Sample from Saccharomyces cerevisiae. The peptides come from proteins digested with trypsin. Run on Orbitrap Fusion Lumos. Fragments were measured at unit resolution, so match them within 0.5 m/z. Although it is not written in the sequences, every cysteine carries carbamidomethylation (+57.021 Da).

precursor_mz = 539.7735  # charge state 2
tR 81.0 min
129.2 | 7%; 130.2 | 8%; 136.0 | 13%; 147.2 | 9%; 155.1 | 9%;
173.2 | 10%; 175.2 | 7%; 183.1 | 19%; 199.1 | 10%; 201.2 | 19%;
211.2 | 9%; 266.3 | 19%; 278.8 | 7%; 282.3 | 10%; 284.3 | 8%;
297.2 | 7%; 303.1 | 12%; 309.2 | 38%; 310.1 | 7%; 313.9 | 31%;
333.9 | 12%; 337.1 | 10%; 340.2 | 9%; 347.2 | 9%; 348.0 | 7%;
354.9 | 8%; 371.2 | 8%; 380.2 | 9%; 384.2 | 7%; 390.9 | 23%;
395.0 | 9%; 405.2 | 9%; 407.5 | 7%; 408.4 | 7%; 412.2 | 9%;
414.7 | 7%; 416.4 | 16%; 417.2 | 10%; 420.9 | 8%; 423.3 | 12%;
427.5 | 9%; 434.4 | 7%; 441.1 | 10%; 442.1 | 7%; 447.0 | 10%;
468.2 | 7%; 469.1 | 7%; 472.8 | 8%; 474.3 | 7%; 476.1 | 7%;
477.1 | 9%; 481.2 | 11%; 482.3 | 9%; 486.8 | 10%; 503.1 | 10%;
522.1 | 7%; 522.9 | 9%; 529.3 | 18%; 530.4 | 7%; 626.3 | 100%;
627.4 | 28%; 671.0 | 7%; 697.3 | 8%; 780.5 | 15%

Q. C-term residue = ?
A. Arginine [R].

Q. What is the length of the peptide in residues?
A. Residue count: 9.

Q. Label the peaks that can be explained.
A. 175.2: y1 | 183.1: b2-H2O | 201.2: b2 | 284.3: b3-H3PO4 | 303.1: y2 | 313.9: y5^2+ | 390.9: y7-H3PO4^2+ | 522.1: a5 | 529.3: y4 | 530.4: y4 M+1 | 626.3: y5 | 627.4: y5 M+1 | 697.3: y6 | 780.5: y7-H3PO4

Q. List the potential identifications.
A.
  EAT[Phospho]APLIQR 0.99

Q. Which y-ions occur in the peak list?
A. y1, y2, y4, y5 and y6.

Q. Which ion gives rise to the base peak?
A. m/z 626.3 is y5: the last 5 residues (PLIQR), charge 1+.

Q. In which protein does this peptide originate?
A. 26S proteasome regulatory subunit RPN8 (RPN8, Q08723), residues 325 to 333.

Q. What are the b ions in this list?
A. b2.